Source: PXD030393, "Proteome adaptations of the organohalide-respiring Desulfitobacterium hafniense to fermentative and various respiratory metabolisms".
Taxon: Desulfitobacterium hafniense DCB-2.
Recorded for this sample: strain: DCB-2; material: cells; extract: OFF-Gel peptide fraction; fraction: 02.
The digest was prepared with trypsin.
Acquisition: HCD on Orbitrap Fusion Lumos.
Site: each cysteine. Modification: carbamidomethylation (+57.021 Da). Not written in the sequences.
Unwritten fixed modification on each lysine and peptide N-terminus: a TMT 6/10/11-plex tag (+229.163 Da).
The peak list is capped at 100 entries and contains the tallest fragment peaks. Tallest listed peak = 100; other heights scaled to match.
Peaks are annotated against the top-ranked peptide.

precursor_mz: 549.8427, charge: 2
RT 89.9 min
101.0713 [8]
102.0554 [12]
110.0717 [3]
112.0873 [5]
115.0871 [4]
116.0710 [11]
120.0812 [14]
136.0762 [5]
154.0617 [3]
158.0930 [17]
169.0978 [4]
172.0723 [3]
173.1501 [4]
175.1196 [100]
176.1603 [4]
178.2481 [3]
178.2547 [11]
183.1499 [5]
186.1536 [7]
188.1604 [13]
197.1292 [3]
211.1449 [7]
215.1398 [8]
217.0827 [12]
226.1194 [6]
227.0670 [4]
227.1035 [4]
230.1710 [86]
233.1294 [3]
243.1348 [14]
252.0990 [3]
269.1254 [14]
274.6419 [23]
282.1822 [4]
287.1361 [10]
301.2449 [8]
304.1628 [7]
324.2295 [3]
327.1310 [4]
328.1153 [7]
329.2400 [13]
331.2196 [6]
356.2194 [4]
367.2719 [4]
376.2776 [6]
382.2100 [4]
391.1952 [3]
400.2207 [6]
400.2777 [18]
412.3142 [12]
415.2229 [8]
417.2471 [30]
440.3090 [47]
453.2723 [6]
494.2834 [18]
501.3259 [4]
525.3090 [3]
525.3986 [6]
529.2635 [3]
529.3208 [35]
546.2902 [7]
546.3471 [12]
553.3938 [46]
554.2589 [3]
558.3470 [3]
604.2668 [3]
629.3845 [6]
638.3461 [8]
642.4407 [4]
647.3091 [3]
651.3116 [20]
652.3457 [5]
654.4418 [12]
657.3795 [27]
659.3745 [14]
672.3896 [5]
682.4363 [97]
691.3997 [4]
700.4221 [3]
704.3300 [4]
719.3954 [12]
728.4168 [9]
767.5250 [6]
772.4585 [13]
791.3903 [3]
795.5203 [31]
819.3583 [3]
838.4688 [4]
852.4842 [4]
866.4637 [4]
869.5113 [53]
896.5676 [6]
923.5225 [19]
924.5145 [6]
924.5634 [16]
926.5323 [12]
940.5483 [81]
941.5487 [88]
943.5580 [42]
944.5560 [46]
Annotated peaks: 175.1196 = y1 +R, 304.1628 = y2 +E, 417.2471 = y3 +L, 546.2902 = y4 +E, 659.3745 = y5 +L, 772.4585 = y6 +L, 440.3090 = b2 +PL, 553.3938 = b3 +L, 682.4363 = b4 +E, 795.5203 = b5 +L, 924.5634 = b6 +E, 158.0930 = y1-NH3, 287.1361 = y2-NH3, 400.2207 = y3-NH3, 529.2635 = y4-NH3, 412.3142 = a2, 525.3986 = a3, 654.4418 = a4, 767.5250 = a5, 896.5676 = a6, 356.2194 = LLE internal, 102.0554 = Imm-E, 112.0873 = Imm-R-NH3, 230.1710 = intact tag
First choice: PLLELER
Estimated confidence: 99%
Other candidates: none
Chemical formula: C47[13C]4H88N11[15N]O14; Theoretical neutral mass: 1097.6647 Da; Precursor mass error: +5.5 ppm; Protein match: Ferric uptake regulator, Fur family (Dhaf_4078, B8FT71); Species: Desulfitobacterium hafniense; Precursor neutral mass: 1097.671 Da